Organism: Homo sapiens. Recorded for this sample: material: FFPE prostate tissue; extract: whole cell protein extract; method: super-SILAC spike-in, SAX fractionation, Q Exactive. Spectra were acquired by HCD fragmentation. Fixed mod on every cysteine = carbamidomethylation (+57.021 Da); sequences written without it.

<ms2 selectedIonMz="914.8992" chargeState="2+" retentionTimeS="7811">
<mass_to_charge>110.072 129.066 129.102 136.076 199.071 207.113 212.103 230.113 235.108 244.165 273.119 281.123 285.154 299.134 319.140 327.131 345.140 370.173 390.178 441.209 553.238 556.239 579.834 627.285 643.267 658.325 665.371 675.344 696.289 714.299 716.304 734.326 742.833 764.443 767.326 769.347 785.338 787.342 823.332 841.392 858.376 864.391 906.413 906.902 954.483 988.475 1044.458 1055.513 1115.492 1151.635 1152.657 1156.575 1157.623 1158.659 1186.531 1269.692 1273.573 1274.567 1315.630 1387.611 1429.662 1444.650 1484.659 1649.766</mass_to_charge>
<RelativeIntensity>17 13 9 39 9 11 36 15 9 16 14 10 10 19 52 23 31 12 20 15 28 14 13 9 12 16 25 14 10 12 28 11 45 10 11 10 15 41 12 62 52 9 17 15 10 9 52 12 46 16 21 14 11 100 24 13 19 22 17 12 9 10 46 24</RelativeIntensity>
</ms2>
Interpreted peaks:
319.14 → y2 +HY
390.18 → y3 +A
553.24 → y4 +Y
716.30 → y5 +Y
787.34 → y6 +A
858.38 → y7 +A
1044.46 → y8 +W
1115.49 → y9 +A
1186.53 → y10 +A
1273.57 → y11 +S
1387.61 → y12 +N
1484.66 → y13 +P
742.83 → y13^2
129.07 → b2 +AG
230.11 → b3 +T
345.14 → b4 +D
556.24 → b6 +PN
643.27 → b7 +S
714.30 → b8 +A
785.34 → b9 +A
734.33 → y13-17^2
212.10 → b3-18
327.13 → b4-18
696.29 → b8-18
767.33 → b9-18
207.11 → int. AY-28
235.11 → int. AY
273.12 → int. NSA
281.12 → int. PNS-18
299.13 → int. PNS
370.17 → int. PNSA
441.21 → int. PNSAA
627.29 → int. PNSAAW
110.07 → Imm-H
136.08 → Imm-Y
1274.57 → y11+i
Interpretation: AGTDPNSAAWAAYYAHY
Confidence: 99%
Modifications: none
Chemical formula: C84H109N21O26
Error: -0.8 ppm
Matched intensity: 62%
Protein: Far upstream element-binding protein 1 (FUBP1, Q96AE4)
Protein positions: 528-544
Taxon: Homo sapiens
Neutral mass: 1827.784 Da
Residues the ladder does not order: A1-G2, H16-Y17